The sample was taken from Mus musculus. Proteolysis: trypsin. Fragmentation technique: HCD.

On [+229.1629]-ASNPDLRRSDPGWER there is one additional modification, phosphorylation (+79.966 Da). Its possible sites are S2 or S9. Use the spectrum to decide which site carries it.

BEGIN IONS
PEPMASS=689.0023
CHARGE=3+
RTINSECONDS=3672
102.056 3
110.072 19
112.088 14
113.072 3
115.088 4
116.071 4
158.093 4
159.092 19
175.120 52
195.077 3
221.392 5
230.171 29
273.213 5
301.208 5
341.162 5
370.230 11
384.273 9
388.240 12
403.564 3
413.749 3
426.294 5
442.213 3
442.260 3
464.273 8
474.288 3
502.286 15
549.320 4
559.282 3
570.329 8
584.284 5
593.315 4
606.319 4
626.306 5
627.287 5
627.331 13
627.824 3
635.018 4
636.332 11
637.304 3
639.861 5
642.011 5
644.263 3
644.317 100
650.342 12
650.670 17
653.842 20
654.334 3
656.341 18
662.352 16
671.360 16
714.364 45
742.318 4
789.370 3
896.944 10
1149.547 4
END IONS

S9 is the modified position, so the peptide reads [+229.1629]-ASNPDLRRS[+79.9663]DPGWER. Fits S9, not S2: b(2) at 388.240, b(3) at 502.286 and b(5) at 714.364.

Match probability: 99%
Annotated peaks: 175.120 is y(1) | 644.317 is y(5) | 301.208 is b(1) | 388.240 is b(2) | 502.286 is b(3) | 714.364 is b(5) | 570.329 is b(8)^2 | 158.093 is y(1)-NH3 | 626.306 is y(5)-H2O | 627.287 is y(5)-NH3 | 742.318 is y(6)-NH3 | 627.331 is y(10)-H3PO4^2 | 370.230 is b(2)-H2O | 662.352 is b(10)-H3PO4^2 | 273.213 is a(1) | 474.288 is a(3) | 656.341 is prec-H3PO4^3 | 341.162 is PGW internal | 426.294 is LRR internal | 102.056 is immonium E | 112.088 is immonium R-NH3 | 159.092 is immonium W | 230.171 is tag ion